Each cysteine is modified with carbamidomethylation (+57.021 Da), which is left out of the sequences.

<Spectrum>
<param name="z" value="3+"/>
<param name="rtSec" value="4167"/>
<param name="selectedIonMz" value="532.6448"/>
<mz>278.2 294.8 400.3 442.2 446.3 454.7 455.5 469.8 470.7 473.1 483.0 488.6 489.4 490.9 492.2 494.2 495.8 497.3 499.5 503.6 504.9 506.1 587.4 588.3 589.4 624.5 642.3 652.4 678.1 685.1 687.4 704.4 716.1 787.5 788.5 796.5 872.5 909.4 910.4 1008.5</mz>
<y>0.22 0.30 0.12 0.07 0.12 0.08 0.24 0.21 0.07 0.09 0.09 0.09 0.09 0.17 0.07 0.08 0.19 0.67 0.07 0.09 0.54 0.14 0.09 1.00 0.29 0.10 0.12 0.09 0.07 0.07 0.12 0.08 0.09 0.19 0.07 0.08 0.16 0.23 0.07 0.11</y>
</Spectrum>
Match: K[+8.0142]PM[+15.9949]SLASGLVPAAPPK[+8.0142]
Posterior probability: 85%
Competing matches: something else (confidence 15%)
Molecular formula: C59[13C]12H122N14[15N]4O20S | Precursor error: +2.4 ppm | Explained intensity: 52% | Bonds covered: 5 of 15 | Source protein: Microtubule-associated protein 4 (MAP4, P27816) | Location: 739-754 | Organism: Homo sapiens | Observed mass: 1594.913 Da | Residues the ladder does not order: K1-A6, S7-G8, P11-A13, P14-K16
Annotated peaks: 294.8: y(6) 2+, 446.3: b(9)-H2O 2+, 455.5: b(9) 2+, 473.1: y(10) 2+ or y(5)-H2O, 495.8: b(10)-H2O 2+, 504.9: b(10) 2+, 588.3: y(6), 589.4: y(6) M+1, 624.5: b(13) 2+, 652.4: b(6), 687.4: y(7), 796.5: b(8), 909.4: b(9), 910.4: b(9) M+1, 1008.5: b(10)

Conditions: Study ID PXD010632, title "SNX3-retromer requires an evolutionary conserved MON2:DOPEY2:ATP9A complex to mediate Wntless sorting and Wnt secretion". The sample derives from Homo sapiens. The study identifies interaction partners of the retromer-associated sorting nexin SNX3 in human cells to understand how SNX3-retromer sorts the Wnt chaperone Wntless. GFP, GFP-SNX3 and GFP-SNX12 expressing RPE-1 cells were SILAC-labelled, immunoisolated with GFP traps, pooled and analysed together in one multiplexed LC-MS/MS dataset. Sample details: strain: RPE-1; material: cell lysate; extract: GFP nanotrap immunoprecipitation; silac channels: GFP (light), GFP-SNX3 (medium), GFP-SNX12 (heavy). The proteins had been digested by trypsin. Measured on LTQ Orbitrap Velos (CID). Fragment m/z values are accurate only to about 0.5.